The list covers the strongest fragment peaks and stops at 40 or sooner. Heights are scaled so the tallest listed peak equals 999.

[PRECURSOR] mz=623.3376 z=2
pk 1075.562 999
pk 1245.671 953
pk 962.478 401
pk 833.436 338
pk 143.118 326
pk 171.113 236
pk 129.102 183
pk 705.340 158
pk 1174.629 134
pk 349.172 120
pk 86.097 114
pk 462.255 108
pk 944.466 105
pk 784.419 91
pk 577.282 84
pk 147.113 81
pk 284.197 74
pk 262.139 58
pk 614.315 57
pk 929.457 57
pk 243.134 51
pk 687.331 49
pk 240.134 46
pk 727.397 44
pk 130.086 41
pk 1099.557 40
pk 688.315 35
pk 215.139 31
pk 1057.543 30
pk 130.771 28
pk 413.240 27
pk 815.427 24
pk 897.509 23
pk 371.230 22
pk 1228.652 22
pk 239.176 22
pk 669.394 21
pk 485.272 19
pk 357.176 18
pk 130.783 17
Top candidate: AVLEKQDISDK
Assignment confidence: confident
Other possibilities: -
Elemental formula: C53H92N14O20
Mass error: -0.5 ppm
Explained intensity: 94%
Species: Homo sapiens
Precursor neutral mass: 1244.661 Da
Identified fragments:
* 86.097 = immonium L/I
* 129.102 = y1-H2O
* 130.086 = y1-NH3
* 143.118 = a2
* 147.113 = y1
* 171.113 = b2
* 215.139 = int LE-CO
* 243.134 = int LE
* 262.139 = y2
* 284.197 = b3
* 349.172 = y3
* 357.176 = int QDI
* 371.230 = int LEK
* 413.240 = b4
* 462.255 = y4
* 485.272 = int KQDI
* 577.282 = y5
* 669.394 = b6
* 687.331 = y6-H2O
* 688.315 = y6-NH3
* 705.340 = y6
* 784.419 = b7
* 815.427 = y7-H2O
* 833.436 = y7
* 897.509 = b8
* 944.466 = y8-H2O
* 962.478 = y8
* 1057.543 = y9-H2O
* 1075.562 = y9
* 1099.557 = b10
* 1174.629 = y10
* 1245.671 = parent

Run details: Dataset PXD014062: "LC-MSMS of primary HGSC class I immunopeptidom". The sample under study is from Homo sapiens. Experimental condition: material: ovarian tumor tissue; clinical group: high-grade serous ovarian carcinoma; extract: MHC class I immunoprecipitated peptides (W6/32). The peptides under study were measured in the absence of a protease digestion step. Which instrument? Q Exactive HF.